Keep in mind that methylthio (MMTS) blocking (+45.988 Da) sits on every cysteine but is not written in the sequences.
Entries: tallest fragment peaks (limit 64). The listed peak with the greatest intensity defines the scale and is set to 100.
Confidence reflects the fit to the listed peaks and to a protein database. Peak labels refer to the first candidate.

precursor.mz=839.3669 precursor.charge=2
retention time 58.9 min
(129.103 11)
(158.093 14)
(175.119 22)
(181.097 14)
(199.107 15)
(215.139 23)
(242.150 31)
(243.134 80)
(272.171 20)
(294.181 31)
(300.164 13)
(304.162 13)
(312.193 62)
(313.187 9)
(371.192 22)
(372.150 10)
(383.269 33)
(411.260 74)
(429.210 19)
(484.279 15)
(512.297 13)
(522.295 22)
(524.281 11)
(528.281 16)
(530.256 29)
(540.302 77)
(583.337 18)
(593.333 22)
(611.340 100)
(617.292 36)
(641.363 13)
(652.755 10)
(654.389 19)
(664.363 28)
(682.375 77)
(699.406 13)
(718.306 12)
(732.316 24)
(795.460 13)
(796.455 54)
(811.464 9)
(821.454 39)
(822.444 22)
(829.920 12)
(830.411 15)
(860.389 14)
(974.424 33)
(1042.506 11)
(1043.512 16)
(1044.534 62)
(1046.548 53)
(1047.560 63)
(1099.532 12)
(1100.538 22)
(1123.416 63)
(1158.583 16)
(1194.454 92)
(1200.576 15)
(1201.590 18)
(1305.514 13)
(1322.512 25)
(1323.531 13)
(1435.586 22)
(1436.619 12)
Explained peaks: 175.119 -> y1, 304.162 -> y2, 530.256 -> y4, 617.292 -> y5, 732.316 -> y6, 860.389 -> y7, 974.424 -> y8, 1123.416 -> y9, 1194.454 -> y10, 1322.512 -> y11, 1435.586 -> y12, 718.306 -> y12(2+), 243.134 -> b2, 484.279 -> b4, 158.093 -> y1-17, 652.755 -> y11-18(2+), 215.139 -> a2, 313.187 -> internal LQA, 371.192 -> internal ELQ
Peptide: IELQACNQDSPEER [99%]
Mods: only the fixed ones
Monoisotopic mass: 1676.7134 Da
Intensity explained: 31%
Bond coverage: 11 of 13

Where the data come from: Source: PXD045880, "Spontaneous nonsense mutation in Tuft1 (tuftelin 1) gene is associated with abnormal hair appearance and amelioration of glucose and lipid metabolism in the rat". Sample from Rattus norvegicus. Liver powder solubilised in 1% SDS, reduced with TCEP, alkylated with MMTS, SP4 cleanup, Lys-C/trypsin digestion, C18 desalting; 50 cm C18 nanoLC, 120 min gradient, Orbitrap Exploris 480 DDA with FAIMS (-40/-60 V). Proteolysis: trypsin. Acquisition: HCD on Orbitrap Exploris 480.